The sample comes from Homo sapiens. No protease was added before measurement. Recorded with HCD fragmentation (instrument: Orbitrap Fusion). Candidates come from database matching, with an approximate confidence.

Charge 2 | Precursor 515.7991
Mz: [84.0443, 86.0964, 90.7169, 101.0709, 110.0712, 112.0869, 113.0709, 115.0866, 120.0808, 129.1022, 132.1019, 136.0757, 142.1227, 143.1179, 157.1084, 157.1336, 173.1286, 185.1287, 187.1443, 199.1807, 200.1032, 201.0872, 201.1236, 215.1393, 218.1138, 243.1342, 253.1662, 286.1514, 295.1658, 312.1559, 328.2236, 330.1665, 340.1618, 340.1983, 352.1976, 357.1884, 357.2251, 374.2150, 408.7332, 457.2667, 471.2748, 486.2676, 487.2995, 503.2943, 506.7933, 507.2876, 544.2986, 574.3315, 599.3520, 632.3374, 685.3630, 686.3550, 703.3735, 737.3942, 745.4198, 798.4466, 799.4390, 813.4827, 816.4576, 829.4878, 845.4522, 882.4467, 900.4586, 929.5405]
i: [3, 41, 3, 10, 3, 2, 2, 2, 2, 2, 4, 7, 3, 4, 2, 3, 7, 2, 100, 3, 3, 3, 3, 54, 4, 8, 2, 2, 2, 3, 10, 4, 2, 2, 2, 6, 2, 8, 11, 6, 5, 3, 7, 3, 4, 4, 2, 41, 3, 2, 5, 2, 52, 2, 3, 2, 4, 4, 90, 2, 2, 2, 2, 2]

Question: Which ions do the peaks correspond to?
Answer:
m/z 218.1138: y2 +QA
m/z 374.2150: y3 +R
m/z 487.2995: y4 +I
m/z 574.3315: y5 +S
m/z 703.3735: y6 +E
m/z 816.4576: y7 +L
m/z 408.7332: y7 2+
m/z 929.5405: y8 +L
m/z 215.1393: b2 +TL
m/z 328.2236: b3 +L
m/z 457.2667: b4 +E
m/z 544.2986: b5 +S
m/z 813.4827: b7 +IR
m/z 471.2748: b8 2+ +Q
m/z 200.1032: y2-H2O
m/z 201.0872: y2-NH3
m/z 357.1884: y3-NH3
m/z 685.3630: y6-H2O
m/z 798.4466: y7-H2O
m/z 799.4390: y7-NH3
m/z 187.1443: a2
m/z 506.7933: precursor-H2O 2+
m/z 507.2876: precursor-NH3 2+
m/z 173.1286: internal SI-CO
m/z 201.1236: internal SI
m/z 243.1342: internal LE
m/z 312.1559: internal LES-H2O
m/z 330.1665: internal LES
m/z 357.2251: internal SIR
m/z 486.2676: internal ESIR
m/z 84.0443: Imm-E-H2O
m/z 86.0964: Imm-L/I
m/z 101.0709: Imm-Q
m/z 112.0869: Imm-R-NH3

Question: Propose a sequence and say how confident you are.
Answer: TLLESIRQA (confident)

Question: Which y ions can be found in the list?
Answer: y2, y3, y4, y5, y6, y7 and y8.

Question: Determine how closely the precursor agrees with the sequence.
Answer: The m/z calculates to 515.7982, so the error is +1.7 ppm.